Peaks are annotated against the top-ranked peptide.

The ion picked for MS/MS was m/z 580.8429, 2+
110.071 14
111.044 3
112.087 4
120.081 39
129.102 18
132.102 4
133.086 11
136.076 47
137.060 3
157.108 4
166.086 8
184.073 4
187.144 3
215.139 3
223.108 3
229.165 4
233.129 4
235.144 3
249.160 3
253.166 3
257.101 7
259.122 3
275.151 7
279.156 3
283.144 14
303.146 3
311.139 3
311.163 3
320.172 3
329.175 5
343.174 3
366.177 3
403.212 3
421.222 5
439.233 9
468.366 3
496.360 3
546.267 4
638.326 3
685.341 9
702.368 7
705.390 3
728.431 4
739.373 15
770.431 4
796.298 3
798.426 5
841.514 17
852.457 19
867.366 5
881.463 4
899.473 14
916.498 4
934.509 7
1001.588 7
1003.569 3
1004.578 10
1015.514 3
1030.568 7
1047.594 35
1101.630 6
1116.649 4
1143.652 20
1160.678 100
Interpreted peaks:
- y(1), 132.102
- y(7), 841.514
- y(8), 1004.578
- b(2), 320.172
- b(4), 546.267
- b(5), 702.368
- b(7), 916.498
- b(2)-NH3, 303.146
- b(5)-NH3, 685.341
- b(5)-NH3^2+, 343.174
- b(6)-NH3, 798.426
- b(7)-NH3, 899.473
- precursor, 1160.678
- Imm-R-NH3, 112.087
- Imm-Y, 136.076
Best hit: RYPERITIL - 99%
Mods: none; Molecular formula: C53H89N15O14; Explained intensity: 40%; Bond coverage: 6 of 8; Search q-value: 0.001; Precursor neutral mass: 1159.671 Da
Probable second peptide in the scan: FYITSRTQF [z=2] - y(1) 166.086, b(2) 311.139, y(5) 638.326, y(6) 739.373, y(7) 852.457, y(8) 1015.514

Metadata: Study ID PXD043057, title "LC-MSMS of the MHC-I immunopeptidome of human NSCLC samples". organism=Homo sapiens. Recorded for this sample: material: lung tumor tissue; clinical group: non-small cell lung carcinoma; extract: MHC class I immunoprecipitation (W6/32), eluted peptides. A protease was not used on the sample before the peptides were measured. Spectrometer: orbitrap.